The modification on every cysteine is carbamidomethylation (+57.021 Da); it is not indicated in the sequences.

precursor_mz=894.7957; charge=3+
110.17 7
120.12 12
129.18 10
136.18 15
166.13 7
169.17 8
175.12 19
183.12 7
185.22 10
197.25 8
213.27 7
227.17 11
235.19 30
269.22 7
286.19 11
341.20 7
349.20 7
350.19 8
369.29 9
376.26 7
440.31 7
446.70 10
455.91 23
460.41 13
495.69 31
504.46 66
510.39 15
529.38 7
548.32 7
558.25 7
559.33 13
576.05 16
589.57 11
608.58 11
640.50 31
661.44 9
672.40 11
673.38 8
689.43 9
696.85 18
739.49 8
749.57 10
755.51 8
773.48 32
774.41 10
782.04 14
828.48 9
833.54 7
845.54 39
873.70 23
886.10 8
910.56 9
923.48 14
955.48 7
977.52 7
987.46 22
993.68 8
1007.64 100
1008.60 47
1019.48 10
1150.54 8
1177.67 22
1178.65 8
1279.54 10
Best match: ERPGVM(+15.99)FADMELIGIPHTIVIGDR, toss-up / ERPGVM(+15.99)FADMELIGIPHTIVLGDR, toss-up
Neutral mass: 2681.365 Da
What each peak is, taking the likeliest candidate:
110.17  imm. H
120.12  imm. F
175.12  y1
269.22  b2-NH3
286.19  b2
440.31  b4
455.91  y8(2+)
460.41  y4
504.46  y9(2+)
510.39  b9(2+)
559.33  y5
576.05  b10(2+)
589.57  y11(2+)
640.50  b11(2+)
672.40  y6
696.85  b12(2+)
755.51  y7-H2O
773.48  y7
774.41  y7+i
782.04  b14(2+)
833.54  b7
910.56  y8
955.48  b17(2+)
1007.64  y9
1008.60  y9+i
1019.48  b9
1150.54  b10
1177.67  y11
1178.65  y11+i
1279.54  b11

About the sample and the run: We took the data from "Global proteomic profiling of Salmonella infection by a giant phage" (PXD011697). Organism of origin: Salmonella phage SPN3US. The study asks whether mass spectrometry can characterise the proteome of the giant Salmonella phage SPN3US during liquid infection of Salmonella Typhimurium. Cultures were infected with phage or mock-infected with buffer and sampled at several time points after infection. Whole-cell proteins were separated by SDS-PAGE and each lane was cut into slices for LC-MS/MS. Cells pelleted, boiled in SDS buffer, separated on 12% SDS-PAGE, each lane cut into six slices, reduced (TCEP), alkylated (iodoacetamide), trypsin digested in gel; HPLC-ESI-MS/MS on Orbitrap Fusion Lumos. The sample: material: cells; medium: M9CA medium with glucose. Proteolysis was carried out with trypsin. Analysis was carried out on Orbitrap Fusion Lumos. Fragment tolerance: 0.5 m/z.